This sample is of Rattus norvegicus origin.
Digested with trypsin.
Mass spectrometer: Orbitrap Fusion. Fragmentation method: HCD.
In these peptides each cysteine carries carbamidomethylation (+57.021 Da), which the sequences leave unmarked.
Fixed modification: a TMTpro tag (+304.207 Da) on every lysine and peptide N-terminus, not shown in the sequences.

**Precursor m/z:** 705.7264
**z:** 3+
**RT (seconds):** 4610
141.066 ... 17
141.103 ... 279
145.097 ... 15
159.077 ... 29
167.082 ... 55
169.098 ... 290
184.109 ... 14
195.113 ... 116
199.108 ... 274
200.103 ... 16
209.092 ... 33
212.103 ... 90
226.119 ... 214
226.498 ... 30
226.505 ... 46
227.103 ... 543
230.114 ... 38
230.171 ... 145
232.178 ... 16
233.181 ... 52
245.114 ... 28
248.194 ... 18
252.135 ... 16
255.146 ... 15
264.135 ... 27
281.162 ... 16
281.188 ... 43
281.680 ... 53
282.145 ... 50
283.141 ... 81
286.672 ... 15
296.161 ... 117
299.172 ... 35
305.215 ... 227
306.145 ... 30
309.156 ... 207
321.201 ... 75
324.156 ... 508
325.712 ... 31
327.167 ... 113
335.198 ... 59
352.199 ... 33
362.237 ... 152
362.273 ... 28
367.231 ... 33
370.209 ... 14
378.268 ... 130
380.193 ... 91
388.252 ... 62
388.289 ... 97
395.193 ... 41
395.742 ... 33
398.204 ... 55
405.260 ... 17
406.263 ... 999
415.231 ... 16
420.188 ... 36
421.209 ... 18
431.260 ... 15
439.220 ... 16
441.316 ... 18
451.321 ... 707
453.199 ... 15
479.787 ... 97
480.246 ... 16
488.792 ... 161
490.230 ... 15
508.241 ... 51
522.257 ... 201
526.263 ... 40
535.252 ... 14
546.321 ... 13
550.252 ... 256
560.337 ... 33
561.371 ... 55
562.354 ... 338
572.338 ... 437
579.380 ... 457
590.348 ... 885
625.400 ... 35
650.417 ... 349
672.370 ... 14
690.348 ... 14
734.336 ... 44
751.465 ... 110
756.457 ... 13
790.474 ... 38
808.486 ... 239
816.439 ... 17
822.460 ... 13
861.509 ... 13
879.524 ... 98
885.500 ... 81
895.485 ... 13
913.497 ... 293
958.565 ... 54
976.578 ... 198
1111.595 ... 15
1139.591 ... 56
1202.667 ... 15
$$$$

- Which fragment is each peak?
  141.066 (GT-H2O internal), 141.103 (PA-CO internal), 159.077 (GT internal), 169.098 (PA internal), 195.113 (PP internal), 199.108 (PE-CO internal), 200.103 (AQ internal), 209.092 (PE-H2O internal), 212.103 (AGT-H2O internal), 226.119 (PAG internal), 227.103 (PE internal), 230.114 (AGT internal), 264.135 (PSP-H2O internal), 281.680 (y2-NH3^2), 282.145 (PSP internal), 305.215 (whole tag), 306.145 (PPE-H2O internal), 324.156 (PPE internal), 325.712 (y3^2), 327.167 (PAGT internal), 367.231 (y4-H2O^2), 378.268 (a1), 395.193 (PEPA internal), 395.742 (y5-H2O^2), 398.204 (PAGTA internal), 406.263 (b1), 421.209 (PPEP internal), 431.260 (y6-H2O^2), 451.321 (y1), 453.199 (PEPE internal), 479.787 (y7-H2O^2), 488.792 (y7^2), 508.241 (PSPPE internal), 526.263 (PAGTAQ internal), 550.252 (PPEPE internal), 561.371 (y2-H2O), 562.354 (a3), 572.338 (b3-H2O), 579.380 (y2), 590.348 (b3), 650.417 (y3), 751.465 (y4), 790.474 (y5-H2O), 808.486 (y5), 861.509 (y6-H2O), 879.524 (y6), 885.500 (a6), 895.485 (b6-H2O), 913.497 (b6), 958.565 (y7-H2O), 976.578 (y7), 1111.595 (a8), 1139.591 (b8), 1202.667 (y9)

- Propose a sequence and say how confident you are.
  TPSPPEPEPAGTAQK (confidence 99%)

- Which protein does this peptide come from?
  Breast carcinoma-amplified sequence 1 homolog (Bcas1, Q3ZB98), residues 480 to 494.

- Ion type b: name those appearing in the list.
  b1, b3, b6 and b8.